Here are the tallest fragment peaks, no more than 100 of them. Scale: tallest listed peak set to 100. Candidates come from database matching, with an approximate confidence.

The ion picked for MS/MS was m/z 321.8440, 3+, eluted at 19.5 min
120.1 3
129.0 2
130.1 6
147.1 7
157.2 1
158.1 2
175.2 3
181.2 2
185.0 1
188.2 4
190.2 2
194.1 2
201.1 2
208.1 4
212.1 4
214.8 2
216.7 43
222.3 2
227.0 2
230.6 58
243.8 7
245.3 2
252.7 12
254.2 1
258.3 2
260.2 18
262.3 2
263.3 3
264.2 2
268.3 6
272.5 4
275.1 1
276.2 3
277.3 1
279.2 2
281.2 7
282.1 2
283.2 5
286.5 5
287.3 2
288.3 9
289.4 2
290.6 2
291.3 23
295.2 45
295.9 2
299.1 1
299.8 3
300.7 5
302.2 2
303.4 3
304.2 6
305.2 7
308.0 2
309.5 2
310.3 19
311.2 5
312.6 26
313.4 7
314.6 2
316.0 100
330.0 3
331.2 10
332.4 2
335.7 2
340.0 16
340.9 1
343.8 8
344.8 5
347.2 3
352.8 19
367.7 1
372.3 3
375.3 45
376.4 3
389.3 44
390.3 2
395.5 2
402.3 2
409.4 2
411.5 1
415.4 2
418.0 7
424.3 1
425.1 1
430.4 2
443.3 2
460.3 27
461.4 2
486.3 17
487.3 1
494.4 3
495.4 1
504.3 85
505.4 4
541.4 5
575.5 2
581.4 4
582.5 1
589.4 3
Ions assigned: y1 = 147.1, y2 = 260.2, y3 = 375.3, y4 = 504.3, y4++ = 252.7, y5++ = 288.3, b2 = 276.2, b3 = 389.3, b4 = 460.3, b4++ = 230.6, b5 = 589.4, b5++ = 295.2, b6++ = 352.8, y4-H2O = 486.3, b6-H2O++ = 343.8, prec-H2O+++ = 316.0, y3 iso1 = 376.4, b3 iso1 = 390.3, b4 iso1 = 461.4, y4-H2O iso1 = 487.3, y4 iso1 = 505.4
Assignment: KM[Oxidation]LAEDLK [secure]
Mods: oxidation on M2
Precursor mass error: -0.5 ppm
Intensity explained: 60%
Cleavages seen: 6 of 7
Protein: Large ribosomal subunit protein bL9 (rplI, Q8A5S7)
Measured neutral mass: 962.510 Da

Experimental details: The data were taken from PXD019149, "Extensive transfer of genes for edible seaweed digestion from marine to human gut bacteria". Derived from Bacteroides thetaiotaomicron. The sample: strain: 3731. Proteins were digested with trypsin. Peptides were fragmented with CID and the spectra were recorded on LTQ Orbitrap Classic. MS2 resolution: low (0.5 m/z tolerance).